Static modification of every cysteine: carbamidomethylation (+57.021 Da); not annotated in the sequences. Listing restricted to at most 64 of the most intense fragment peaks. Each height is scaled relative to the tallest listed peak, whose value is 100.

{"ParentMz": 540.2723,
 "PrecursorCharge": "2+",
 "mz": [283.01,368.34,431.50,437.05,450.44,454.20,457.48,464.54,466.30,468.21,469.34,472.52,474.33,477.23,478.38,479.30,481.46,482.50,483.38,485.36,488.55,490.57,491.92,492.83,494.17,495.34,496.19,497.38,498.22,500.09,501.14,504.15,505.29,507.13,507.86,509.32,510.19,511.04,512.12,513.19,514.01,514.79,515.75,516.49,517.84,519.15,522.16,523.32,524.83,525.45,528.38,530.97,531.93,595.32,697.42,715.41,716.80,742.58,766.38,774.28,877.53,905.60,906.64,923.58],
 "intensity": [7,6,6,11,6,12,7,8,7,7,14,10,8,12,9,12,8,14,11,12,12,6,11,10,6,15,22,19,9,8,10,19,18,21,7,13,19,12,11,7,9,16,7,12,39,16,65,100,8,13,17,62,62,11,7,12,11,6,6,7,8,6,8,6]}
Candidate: AHRTEFYR, 95%
PTMs: none
Elemental formula: C48H70N16O13
Intensity explained: 13%
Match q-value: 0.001
Neutral mass: 1078.530 Da
Residues whose order the peaks leave open: A1-R3, F6-Y7
Fragment annotation: parent-H2O++ at 530.97, y5 at 715.41, y3 at 485.36, b5 at 595.32, b4 at 466.30, y3-NH3 at 468.21, y5-H2O at 697.42, b7 at 905.60

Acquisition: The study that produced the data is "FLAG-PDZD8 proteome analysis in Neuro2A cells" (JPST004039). The analysed material came from Mus musculus. Sample details: strain: Neuro2A; material: cells; extract: anti-FLAG immunoprecipitate. Proteolysis: trypsin. Spectra were acquired on LTQ Orbitrap. Expect fragment mass errors of up to 0.5 m/z.